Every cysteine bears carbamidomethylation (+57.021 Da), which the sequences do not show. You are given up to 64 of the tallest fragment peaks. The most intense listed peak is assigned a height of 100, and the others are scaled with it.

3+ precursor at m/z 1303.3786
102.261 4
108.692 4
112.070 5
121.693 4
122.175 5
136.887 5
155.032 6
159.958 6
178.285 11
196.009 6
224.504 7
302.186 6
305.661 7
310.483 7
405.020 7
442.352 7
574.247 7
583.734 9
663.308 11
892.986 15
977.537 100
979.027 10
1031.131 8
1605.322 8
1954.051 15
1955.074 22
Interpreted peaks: 1955.074 (y19), 1954.051 (b16), 977.537 (b16^2)
Peptide: RIM[+15.9949]ESRILTFLETYLASGHQKPLPTVPGGLSPVQR (weak)

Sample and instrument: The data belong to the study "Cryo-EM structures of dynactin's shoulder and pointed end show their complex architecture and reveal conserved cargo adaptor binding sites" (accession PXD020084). The sample under study is from Homo sapiens. Experimental condition: run type: fraction series; material: purified dynactin complex from brain; treatment: BS3 crosslinking; dose: 1.5 mM BS3; time: 2 hours crosslinking at 4 °C; extract: peptide size exclusion crosslink enrichment; fraction: SEC fraction 10. The protein sample was treated with trypsin for digestion. Source instrument: Orbitrap Fusion Lumos.